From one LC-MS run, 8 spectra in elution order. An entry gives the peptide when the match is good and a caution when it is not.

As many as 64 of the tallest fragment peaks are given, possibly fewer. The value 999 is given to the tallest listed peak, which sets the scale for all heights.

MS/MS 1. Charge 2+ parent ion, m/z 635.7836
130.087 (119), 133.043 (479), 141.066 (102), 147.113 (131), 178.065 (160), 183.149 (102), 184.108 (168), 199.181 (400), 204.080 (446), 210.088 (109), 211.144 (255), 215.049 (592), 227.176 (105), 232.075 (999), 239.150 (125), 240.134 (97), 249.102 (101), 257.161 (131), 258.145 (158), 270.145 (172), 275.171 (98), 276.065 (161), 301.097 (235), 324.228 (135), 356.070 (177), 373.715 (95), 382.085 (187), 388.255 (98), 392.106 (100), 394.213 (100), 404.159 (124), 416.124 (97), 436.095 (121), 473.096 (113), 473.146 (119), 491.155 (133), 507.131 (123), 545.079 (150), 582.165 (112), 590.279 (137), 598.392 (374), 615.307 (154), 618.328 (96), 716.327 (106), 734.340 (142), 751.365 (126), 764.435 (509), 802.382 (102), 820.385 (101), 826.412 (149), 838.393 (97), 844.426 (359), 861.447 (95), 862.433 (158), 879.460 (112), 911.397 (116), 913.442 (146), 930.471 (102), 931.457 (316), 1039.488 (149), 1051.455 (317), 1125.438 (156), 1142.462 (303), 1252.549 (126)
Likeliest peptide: AC[+57.0215]C[+57.0215]DKPLLQK, carrying a calcium ion in place of two protons (+37.947 Da) at an undetermined site, 0.90
Fragment annotation: b2+ = 232.08; immonium C(cam) = 133.04; a2+ = 204.08; y5+ = 598.39; y2-NH3+ = 258.15; y7-NH3+ = 862.43; b4+ = 545.08; y8+ = 1039.49; int PLL = 324.23; y1+ = 147.11; y2-H2O+ = 257.16; y1-NH3+ = 130.09; y7+ = 879.46; b3+ = 392.11; y2+ = 275.17; y3+ = 388.26; y7-H2O+ = 861.45

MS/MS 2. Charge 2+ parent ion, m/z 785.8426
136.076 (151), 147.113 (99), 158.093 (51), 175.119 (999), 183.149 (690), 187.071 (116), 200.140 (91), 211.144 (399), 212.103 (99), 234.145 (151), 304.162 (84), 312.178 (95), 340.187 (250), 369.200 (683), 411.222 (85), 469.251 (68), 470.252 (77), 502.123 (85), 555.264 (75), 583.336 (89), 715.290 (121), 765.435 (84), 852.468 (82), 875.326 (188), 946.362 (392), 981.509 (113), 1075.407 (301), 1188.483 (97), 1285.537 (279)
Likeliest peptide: ADVPLEAC[+57.0215]C[+57.0215]ADGHR, 0.99
Fragment annotation: y1+ = 175.12; int PL-CO = 183.15; y3+ = 369.20; int PL = 211.14; y8+ = 946.36; y9+ = 1075.41; y11+ = 1285.54; int PLE = 340.19; y7+ = 875.33; y6+ = 715.29; b2+ = 187.07; y10+ = 1188.48; y2+ = 312.18; int PLEA = 411.22; y5+ = 555.26; y1-NH3+ = 158.09

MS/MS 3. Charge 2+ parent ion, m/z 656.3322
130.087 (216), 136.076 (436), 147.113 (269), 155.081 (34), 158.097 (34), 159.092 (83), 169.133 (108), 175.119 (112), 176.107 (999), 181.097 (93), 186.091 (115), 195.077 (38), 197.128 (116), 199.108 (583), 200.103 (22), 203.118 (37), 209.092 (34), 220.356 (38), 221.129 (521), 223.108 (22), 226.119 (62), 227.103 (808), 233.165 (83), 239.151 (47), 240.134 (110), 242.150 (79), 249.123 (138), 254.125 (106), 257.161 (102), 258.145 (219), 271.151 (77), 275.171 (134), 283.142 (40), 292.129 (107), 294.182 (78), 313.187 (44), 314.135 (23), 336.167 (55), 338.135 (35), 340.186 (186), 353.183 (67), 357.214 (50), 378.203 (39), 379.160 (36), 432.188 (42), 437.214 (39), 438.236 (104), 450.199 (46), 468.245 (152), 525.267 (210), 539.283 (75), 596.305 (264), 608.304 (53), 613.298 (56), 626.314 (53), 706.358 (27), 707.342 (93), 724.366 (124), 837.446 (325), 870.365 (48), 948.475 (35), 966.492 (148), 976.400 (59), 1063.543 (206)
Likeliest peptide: FTPELQASYQK, 0.99
Fragment annotation: a2+ = 221.13; immonium Y = 136.08; y7+ = 837.45; y1+ = 147.11; y5+ = 596.31; y2-NH3+ = 258.15; y1-NH3+ = 130.09; y4+ = 525.27; y9+ = 1063.54; int PEL = 340.19; int PELQ = 468.25; y8+ = 966.49; b2+ = 249.12; y2+ = 275.17; y6+ = 724.37; y3+ = 438.24; y2-H2O+ = 257.16; y6-NH3+ = 707.34; int PELQA = 539.28; int PELQAS = 626.31; int QASY = 450.20; int LQA = 313.19; int SYQ = 379.16; y8-H2O+ = 948.48; y6-H2O+ = 706.36

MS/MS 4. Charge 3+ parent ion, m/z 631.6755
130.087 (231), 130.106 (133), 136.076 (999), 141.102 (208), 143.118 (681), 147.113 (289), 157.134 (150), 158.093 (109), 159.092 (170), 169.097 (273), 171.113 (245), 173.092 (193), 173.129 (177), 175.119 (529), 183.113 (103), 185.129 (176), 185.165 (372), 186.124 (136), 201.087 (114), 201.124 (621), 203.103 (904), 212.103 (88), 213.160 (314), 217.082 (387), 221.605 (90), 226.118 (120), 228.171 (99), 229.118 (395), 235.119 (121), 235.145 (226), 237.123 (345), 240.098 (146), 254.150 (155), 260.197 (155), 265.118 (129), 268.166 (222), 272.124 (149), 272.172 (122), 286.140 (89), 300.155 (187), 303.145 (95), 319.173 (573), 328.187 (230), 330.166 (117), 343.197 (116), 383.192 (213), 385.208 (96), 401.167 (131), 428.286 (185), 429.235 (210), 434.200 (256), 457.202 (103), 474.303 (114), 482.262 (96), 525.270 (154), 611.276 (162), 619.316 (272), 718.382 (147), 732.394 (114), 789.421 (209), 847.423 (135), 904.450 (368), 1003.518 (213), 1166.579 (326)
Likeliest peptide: VKDLATVYVDAVK[+57.0215]DSGR, 0.75
Fragment annotation: immonium Y = 136.08; y3+ = 319.17; y1+ = 175.12; y8+ = 904.45; y10+ = 1166.58; y5+ = 619.32; y4+ = 434.20; y9+ = 1003.52; y7+ = 789.42; int DLA = 300.16; y6+ = 718.38; b3+ = 343.20; y1-NH3+ = 158.09; b2+ = 228.17; int VDAV = 385.21; int VDA = 286.14

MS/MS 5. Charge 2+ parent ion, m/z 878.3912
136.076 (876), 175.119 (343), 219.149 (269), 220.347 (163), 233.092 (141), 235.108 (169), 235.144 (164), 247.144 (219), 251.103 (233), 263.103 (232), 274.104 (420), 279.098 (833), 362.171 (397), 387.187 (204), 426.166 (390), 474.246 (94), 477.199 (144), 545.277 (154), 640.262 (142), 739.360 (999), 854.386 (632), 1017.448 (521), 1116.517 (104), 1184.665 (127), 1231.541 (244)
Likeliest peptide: YDFVDVYN[+0.9840]GHANGQR, 0.99
Fragment annotation: y7+ = 739.36; immonium Y = 136.08; b2+ = 279.10; y8+ = 854.39; y9+ = 1017.45; int DFV = 362.17; b3+ = 426.17; y1+ = 175.12; int FV-CO = 219.15; y11+ = 1231.54; a2+ = 251.10; int DF = 263.10; int FV = 247.14; int DF-CO = 235.11; y5+ = 545.28; int DFVD = 477.20; b5+ = 640.26; y10+ = 1116.52; y4+ = 474.25

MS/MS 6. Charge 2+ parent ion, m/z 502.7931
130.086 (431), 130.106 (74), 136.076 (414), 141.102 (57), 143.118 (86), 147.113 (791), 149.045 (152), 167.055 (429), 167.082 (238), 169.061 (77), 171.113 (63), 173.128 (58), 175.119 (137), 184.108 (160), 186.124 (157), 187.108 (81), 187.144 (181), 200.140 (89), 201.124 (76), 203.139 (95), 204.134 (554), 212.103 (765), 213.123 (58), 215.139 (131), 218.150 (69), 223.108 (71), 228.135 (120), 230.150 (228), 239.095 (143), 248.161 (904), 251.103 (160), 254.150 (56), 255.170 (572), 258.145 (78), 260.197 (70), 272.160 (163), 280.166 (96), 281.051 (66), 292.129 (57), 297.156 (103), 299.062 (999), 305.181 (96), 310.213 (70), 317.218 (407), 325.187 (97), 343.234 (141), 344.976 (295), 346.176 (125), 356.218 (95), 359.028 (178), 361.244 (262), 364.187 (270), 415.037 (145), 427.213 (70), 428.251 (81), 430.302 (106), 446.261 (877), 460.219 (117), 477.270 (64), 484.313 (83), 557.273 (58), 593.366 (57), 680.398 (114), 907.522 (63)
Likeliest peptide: PNISYIIGK, 0.99
Fragment annotation: y1+ = 147.11; b2+ = 212.10; y2+ = 204.13; y1-NH3+ = 130.09; immonium Y = 136.08; y3+ = 317.22; int ISY = 364.19; a2+ = 184.11; y2-H2O+ = 186.12; int ISY-H2O = 346.18; y6+ = 680.40; y4+ = 430.30; b3+ = 325.19; y2-NH3+ = 187.11; int ISYI = 477.27; y8+ = 907.52; b5-H2O+ = 557.27; y5+ = 593.37

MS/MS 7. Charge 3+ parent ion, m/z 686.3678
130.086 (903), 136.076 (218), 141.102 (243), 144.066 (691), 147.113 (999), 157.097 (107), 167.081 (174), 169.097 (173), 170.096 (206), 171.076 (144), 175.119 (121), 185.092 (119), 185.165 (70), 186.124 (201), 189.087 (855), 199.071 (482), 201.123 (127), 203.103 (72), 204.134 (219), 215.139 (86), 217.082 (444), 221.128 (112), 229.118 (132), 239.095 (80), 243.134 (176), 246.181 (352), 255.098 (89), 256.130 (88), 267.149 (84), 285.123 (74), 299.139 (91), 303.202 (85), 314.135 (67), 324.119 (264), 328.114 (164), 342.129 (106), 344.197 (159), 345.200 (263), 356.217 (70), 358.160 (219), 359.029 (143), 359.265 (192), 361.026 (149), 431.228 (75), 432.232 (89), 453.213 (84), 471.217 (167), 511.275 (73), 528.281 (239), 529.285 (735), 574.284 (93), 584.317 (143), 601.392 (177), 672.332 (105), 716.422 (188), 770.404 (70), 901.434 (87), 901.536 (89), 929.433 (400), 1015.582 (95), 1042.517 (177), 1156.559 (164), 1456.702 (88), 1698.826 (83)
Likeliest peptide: DTEGLRQELNK[+57.0215]DLELVK, 0.75
Fragment annotation: y1+ = 147.11; y1-NH3+ = 130.09; a2+ = 189.09; b2-H2O+ = 199.07; b2+ = 217.08; b8+ = 929.43; y2+ = 246.18; int LNK[+57.0215]D = 528.28; int DLE = 358.16; y3+ = 359.27; y6+ = 716.42; y5+ = 601.39; b9+ = 1042.52; int EL = 243.13; b3-H2O+ = 328.11; b10+ = 1156.56; int DL = 229.12; int DL-CO = 201.12; b6+ = 672.33; y8+ = 1015.58; y7+ = 901.54; b12+ = 1456.70; a8+ = 901.43; int EL-CO = 215.14; b14+ = 1698.83; int LEL = 356.22

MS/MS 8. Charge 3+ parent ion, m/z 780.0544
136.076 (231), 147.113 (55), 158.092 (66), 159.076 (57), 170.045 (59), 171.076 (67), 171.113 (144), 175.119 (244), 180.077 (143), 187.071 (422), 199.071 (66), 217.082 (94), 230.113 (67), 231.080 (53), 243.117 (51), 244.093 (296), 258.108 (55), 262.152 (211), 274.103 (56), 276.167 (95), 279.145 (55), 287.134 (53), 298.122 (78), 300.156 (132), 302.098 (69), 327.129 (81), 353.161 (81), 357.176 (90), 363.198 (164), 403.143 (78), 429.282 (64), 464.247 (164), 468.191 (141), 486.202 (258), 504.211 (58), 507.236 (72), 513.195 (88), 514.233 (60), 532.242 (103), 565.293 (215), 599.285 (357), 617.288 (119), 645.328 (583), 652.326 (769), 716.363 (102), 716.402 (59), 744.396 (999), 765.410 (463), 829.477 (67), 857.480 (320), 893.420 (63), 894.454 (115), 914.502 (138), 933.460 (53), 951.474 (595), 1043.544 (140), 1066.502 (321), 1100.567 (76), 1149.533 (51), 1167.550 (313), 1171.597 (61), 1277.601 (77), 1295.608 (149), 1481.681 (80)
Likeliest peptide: M[+15.9949]T[-18.0106]ISTLVLGEGATDGEISTTSTR, 0.45 / M[+15.9949]TIS[-18.0106]TLVLGEGATDGEISTTSTR, 0.25 / M[+15.9949]TIST[-18.0106]LVLGEGATDGEISTTSTR, 0.20
Positional isomers that this scan does not fully resolve.
Fragment annotation, assuming the first: b7+ = 744.40; y6+ = 652.33; y9+ = 951.47; b6+ = 645.33; y7+ = 765.41; int GE = 187.07; y10+ = 1066.50; b8+ = 857.48; y11+ = 1167.55; int GEG = 244.09; y1+ = 175.12; y5+ = 565.29; y3+ = 363.20; y4+ = 464.25; y13+ = 1295.61; int LG = 171.11; b10+ = 1043.54; b9+ = 914.50; int LGE = 300.16; y8+ = 894.45; b5+ = 532.24; y2+ = 276.17; int TD = 217.08; int LGEG = 357.18; y15+ = 1481.68; y13-H2O+ = 1277.60; b11+ = 1100.57; int DGE = 302.10; int GAT = 230.11; y1-NH3+ = 158.09; int TD-H2O = 199.07; b12+ = 1171.60; b5-H2O+ = 514.23; a7+ = 716.40; int GE-CO = 159.08; int TDG = 274.10; int EGA = 258.11; y9-H2O+ = 933.46; b2+ = 231.08; y11-H2O+ = 1149.53

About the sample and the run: The sample originates from Equus caballus. Sample details: material: synovial fluid; health: healthy; collection: post mortem, abattoir; extract: ProteoMiner low-abundance protein enrichment, on-bead tryptic digest. Digestion: trypsin. Data acquired on Q Exactive.